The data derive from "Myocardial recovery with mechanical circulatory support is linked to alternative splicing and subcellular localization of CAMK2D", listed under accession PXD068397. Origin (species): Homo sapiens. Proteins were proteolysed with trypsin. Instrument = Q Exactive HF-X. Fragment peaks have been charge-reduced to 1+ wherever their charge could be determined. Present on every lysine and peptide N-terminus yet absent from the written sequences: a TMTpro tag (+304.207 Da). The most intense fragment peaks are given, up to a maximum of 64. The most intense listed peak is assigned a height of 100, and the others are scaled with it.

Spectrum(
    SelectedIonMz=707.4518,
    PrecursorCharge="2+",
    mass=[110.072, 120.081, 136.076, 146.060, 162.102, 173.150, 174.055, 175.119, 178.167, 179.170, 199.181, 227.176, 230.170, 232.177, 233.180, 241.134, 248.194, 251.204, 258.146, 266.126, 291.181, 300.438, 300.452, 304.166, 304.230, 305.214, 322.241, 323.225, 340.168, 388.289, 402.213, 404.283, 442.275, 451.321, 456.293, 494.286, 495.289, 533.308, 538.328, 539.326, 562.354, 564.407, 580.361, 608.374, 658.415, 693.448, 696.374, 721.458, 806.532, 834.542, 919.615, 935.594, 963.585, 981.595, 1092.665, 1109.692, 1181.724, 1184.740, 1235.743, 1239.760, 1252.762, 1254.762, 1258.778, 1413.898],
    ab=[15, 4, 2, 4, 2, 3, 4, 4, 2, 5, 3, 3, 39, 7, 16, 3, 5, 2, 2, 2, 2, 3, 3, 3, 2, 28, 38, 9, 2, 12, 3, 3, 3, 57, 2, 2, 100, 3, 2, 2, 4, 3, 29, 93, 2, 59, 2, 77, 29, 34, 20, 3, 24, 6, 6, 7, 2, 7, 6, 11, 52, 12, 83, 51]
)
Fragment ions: 451.321 y1 +K, 580.361 y2 +E, 693.448 y3 +L, 806.532 y4 +I, 404.283 b1 +V, 608.374 b3 +FG, 721.458 b4 +I, 834.542 b5 +L, 963.585 b6 +E, 562.354 y2-H2O, 935.594 a6, 1413.898 p, 199.181 IL-CO internal, 227.176 IL internal, 120.081 imm F, 305.214 tag ion
Matches:
  VFGILEK: 0.90
Elemental formula: C55[13C]14H114N10[15N]4O16
Precursor mass error: +0.2 ppm
Share of listed intensity explained: 49%
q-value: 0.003
From protein: Phospholipid-transporting ATPase ABCA3 (ABCA3, Q99758)
Taxon: Homo sapiens
Precursor neutral mass: 1412.889 Da